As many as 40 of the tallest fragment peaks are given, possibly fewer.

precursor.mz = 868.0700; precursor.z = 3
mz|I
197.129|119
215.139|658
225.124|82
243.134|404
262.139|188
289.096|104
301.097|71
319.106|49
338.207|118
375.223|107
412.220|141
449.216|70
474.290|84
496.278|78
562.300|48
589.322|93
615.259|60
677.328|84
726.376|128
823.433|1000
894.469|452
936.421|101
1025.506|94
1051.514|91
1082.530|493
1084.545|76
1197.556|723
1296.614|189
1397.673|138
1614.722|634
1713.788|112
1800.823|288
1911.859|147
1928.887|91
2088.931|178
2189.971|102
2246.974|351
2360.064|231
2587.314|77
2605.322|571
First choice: EILGTC[Carbamidomethyl]QSVGC[Carbamidomethyl]TVDGMAPHDVIDK
How sure: firm, 99%
Modified residues: carbamidomethylation on C6 and carbamidomethylation on C11
Mass error: +0.3 ppm
Bonds covered: 20 of 23
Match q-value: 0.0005
Marked peaks:
- 215.139: a2
- 225.124: b2-H2O
- 243.134: b2
- 262.139: y2
- 289.096: C[Carbamidomethyl]Q internal
- 301.097: GTC[Carbamidomethyl]-H2O internal
- 319.106: GTC[Carbamidomethyl] internal
- 338.207: b3-H2O
- 375.223: y3
- 412.220: y7²⁺
- 449.216: PHDV internal
- 474.290: y4
- 496.278: b5-H2O
- 562.300: PHDVI internal
- 589.322: y5
- 677.328: PHDVID internal
- 726.376: y6
- 823.433: y7
- 894.469: y8
- 1025.506: y9
- 1082.530: y10
- 1197.556: y11
- 1296.614: y12
- 1397.673: y13
- 1614.722: y15
- 1713.788: y16
- 1800.823: y17
- 1911.859: y18-NH3
- 1928.887: y18
- 2088.931: y19
- 2189.971: y20
- 2246.974: y21
- 2360.064: y22

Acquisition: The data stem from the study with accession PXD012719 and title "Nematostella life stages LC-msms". The sample derives from Nematostella vectensis. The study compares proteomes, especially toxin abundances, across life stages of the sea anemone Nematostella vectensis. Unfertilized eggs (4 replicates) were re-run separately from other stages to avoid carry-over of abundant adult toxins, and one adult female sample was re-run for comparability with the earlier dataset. The enzyme used for digestion was trypsin. For these measurements the instrument was Q Exactive. Fragment m/z values are singly charged equivalents where a charge could be assigned, and as recorded otherwise.